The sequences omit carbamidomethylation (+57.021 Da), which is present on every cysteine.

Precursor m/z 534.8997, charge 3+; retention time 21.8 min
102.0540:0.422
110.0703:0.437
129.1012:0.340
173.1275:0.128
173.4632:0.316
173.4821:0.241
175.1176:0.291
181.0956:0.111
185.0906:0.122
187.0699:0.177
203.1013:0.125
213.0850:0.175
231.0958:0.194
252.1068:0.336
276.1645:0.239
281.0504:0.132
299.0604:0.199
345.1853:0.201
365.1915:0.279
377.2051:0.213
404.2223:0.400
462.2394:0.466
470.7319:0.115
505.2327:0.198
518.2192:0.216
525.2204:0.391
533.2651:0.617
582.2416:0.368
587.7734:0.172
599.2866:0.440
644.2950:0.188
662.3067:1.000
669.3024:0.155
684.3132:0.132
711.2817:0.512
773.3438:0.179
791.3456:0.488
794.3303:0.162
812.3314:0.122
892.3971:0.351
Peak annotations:
* 175.12 = y1 +R
* 276.16 = y2 +T
* 404.22 = y3 +Q
* 533.27 = y4 +E
* 662.31 = y5 +E
* 791.35 = y6 +E
* 892.40 = y7 +T
* 252.11 = b2 +HN
* 365.19 = b3 +L
* 525.22 = b4 +C
* 582.24 = b5 +G
* 711.28 = b6 +E
* 812.33 = b7 +T
* 644.30 = y5-H2O
* 773.34 = y6-H2O
* 187.07 = internal GE
* 203.10 = internal ET-CO
* 213.09 = internal ET-H2O
* 231.10 = internal ET
* 102.05 = E immonium
* 110.07 = H immonium
ID: HNLCGETEEEQTR
Confidence: almost certain, 99%
Runners-up: none in contention
Modifications: only the fixed ones; Formula: C62H99N21O27S; Calculated monoisotopic mass: 1601.6740 Da; Mass error: +2.0 ppm; Bonds covered: 11 of 12; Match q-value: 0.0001

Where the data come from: The sample was prepared from Labeo rohita. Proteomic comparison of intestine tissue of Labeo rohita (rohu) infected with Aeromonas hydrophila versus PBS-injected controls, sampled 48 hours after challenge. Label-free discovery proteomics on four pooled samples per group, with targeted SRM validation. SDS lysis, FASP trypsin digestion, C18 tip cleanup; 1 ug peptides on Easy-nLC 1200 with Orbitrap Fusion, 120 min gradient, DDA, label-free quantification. Experimental condition: material: intestine tissue; treatment: vehicle (PBS injection); time: 48 hours post infection. Proteins were subjected to digestion with trypsin. Acquired on Orbitrap Fusion with HCD.